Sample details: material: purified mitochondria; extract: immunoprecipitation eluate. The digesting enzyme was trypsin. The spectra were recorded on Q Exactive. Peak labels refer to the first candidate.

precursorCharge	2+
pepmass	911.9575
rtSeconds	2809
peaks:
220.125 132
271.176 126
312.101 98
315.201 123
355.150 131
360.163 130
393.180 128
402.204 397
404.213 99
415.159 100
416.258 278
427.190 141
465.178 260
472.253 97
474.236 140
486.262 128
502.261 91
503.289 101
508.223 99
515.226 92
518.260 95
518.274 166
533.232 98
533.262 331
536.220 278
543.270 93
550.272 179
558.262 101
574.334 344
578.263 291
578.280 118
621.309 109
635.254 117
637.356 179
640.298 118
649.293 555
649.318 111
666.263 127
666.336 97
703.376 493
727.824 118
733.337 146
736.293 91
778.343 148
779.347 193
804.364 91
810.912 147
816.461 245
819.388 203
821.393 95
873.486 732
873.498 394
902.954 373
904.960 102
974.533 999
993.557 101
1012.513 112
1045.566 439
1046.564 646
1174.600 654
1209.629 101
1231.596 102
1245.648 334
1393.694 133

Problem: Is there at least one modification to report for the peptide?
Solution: Nope.

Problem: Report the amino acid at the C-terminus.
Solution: Arginine (R)

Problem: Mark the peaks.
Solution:
271.176  y2-NH3+
416.258  y3+
465.178  internal DMFA
486.262  y4-NH3+
503.289  y4+
550.272  a5+
574.334  y5+
578.263  b5+
621.309  a6+
649.293  b6+
703.376  y6+
778.343  b7+
816.461  y7+
873.486  y8+
902.954  precursor-H2O++
974.533  y9+
1045.566  y10+
1174.600  y11+
1245.648  y12+

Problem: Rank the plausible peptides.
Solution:
1) ALDMFAEATGLEASQLR (confidence 99%)